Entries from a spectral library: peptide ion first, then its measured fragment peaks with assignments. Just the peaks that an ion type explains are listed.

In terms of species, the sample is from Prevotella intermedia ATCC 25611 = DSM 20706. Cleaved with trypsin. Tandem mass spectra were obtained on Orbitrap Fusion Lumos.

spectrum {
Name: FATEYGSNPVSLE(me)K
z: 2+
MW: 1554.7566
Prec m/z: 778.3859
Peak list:
120.080, 42 <Imm-F>
129.102, 3 <y1-H2O>
136.076, 12 <Imm-Y>
147.113, 8 <y1>
155.081, 6 <AT-H2O internal>
173.092, 6 <AT internal>
191.118, 39 <a2>
203.102, 24 <TE-CO internal>
213.086, 13 <TE-H2O internal>
219.113, 48 <b2>
231.097, 38 <TE internal>
272.160, 10 <y2-H2O>
290.171, 15 <y2>
302.150, 19 <b3-H2O>
320.161, 22 <b3>
376.149, 8 <TEY-H2O internal>
394.160, 5 <TEY internal>
403.255, 10 <y3>
422.169, 6 <YGSN internal>
431.192, 23 <b4-H2O>
449.203, 9 <b4>
490.287, 42 <y4>
540.304, 7 <PVSLE(me) internal>
554.286, 6 <y10++>
594.255, 11 <b5-H2O>
686.408, 73 <y6>
800.455, 7 <y7>
887.482, 16 <y8>
944.503, 100 <y9>
1107.566, 88 <y10>
1236.607, 29 <y11>
1337.659, 23 <y12>
}
Probability: 90%

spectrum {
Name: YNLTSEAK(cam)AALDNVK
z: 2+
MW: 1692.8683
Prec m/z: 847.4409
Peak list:
129.102, 6 <y1-H2O>
130.086, 6 <y1-NH3>
136.075, 30 <Imm-Y>
147.112, 14 <y1>
200.139, 6 <NL-CO internal>
215.139, 5 <LT internal>
228.134, 5 <NL internal>
246.181, 7 <y2>
250.118, 7 <a2>
261.087, 11 <b2-NH3>
278.113, 100 <b2>
329.181, 4 <NLT internal>
343.198, 4 <y3-NH3>
360.224, 15 <y3>
391.197, 22 <b3>
474.235, 8 <b4-H2O>
475.217, 5 <b4-NH3>
475.251, 14 <y4>
492.245, 10 <b4>
588.335, 15 <y5>
601.822, 11 <y11++>
652.346, 21 <y12++>
659.372, 24 <y6>
690.309, 4 <b6-H2O>
708.888, 21 <y13++>
730.409, 39 <y7>
765.909, 11 <y14++>
779.355, 3 <b7>
838.434, 6 <parent-H2O++>
838.932, 10 <parent-NH3++>
915.525, 24 <y8>
986.562, 31 <y9>
1035.509, 7 <b9>
1097.595, 3 <y10-H2O>
1106.545, 8 <b10>
1115.603, 19 <y10>
1185.612, 4 <y11-NH3>
1202.635, 51 <y11>
1285.666, 4 <y12-H2O>
1286.665, 4 <y12-NH3>
1303.682, 44 <y12>
1334.654, 6 <b12>
1416.766, 12 <y13>
1448.701, 4 <b13>
}
Probability: 90%